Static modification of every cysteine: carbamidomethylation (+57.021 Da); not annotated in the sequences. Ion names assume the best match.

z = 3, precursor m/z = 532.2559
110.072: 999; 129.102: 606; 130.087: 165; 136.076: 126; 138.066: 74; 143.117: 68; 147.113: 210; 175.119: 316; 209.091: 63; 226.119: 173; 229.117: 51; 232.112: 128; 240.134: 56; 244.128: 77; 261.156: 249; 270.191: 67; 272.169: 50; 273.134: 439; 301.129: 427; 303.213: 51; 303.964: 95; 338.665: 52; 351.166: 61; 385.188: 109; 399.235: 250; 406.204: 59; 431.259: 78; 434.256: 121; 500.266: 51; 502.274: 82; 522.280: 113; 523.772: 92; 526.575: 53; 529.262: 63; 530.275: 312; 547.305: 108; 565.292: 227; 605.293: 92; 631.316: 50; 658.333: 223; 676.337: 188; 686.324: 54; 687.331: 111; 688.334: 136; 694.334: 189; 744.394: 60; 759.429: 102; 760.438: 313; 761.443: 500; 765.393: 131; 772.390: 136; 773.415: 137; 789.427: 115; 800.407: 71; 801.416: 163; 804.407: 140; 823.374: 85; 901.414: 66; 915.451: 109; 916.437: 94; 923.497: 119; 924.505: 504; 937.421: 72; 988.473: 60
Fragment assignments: 175.12 (y_1); 530.28 (b_4); 399.24 (b_3); 565.29 (y_4); 658.33 (b_5); 694.33 (y_5); 676.34 (y_5-H2O); 772.39 (b_6); 434.26 (y_3); 823.37 (y_6); 937.42 (y_7); 270.19 (b_2); 901.41 (b_7); 526.58 (precursor-NH3^3+); 338.67 (y_5-H2O^2+); 303.21 (y_2)
Possible peptides:
#1 RLEMQNEEMMKR (0.99)
Modifications: none; Theoretical neutral mass: 1593.7426 Da; Precursor error: +2.1 ppm; Taxon: Mus musculus; Neutral mass: 1593.746 Da; Stretches of unproven order: R1-L2

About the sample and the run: Biological source: Mus musculus. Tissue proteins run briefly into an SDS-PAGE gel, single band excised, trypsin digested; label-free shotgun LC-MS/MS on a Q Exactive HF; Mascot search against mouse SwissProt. Proteolytic enzyme: trypsin. The instrument in this experiment was Q Exactive HF; ions were fragmented by HCD.